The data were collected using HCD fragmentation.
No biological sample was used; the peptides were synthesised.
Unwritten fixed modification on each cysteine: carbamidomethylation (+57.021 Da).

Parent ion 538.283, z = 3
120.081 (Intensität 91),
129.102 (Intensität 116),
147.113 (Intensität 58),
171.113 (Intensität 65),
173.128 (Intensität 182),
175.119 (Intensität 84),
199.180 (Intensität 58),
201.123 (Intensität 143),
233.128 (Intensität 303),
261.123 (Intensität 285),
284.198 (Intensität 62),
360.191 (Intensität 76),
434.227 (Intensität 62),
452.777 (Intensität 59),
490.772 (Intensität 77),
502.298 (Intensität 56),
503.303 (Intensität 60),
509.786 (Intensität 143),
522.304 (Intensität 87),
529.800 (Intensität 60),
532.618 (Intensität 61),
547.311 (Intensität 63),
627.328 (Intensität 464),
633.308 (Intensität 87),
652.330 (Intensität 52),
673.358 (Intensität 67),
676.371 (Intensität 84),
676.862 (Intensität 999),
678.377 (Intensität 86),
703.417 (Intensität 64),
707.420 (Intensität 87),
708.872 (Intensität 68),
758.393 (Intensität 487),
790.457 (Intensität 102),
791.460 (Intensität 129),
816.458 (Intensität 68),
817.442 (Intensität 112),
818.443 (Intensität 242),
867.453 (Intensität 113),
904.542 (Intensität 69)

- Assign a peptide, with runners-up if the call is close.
  #1 PYVCIICGKSFIR (confidence 0.99)

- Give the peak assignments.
  120.081 is imm F | 175.119 is y1 | 233.128 is a2 | 261.123 is b2 | 360.191 is b3 | 434.227 is y7++ | 490.772 is y8++ | 522.304 is y4 | 547.311 is y9++ | 627.328 is y10++ | 633.308 is b5 | 676.862 is y11++ | 707.420 is y6 | 758.393 is y12++ | 867.453 is y7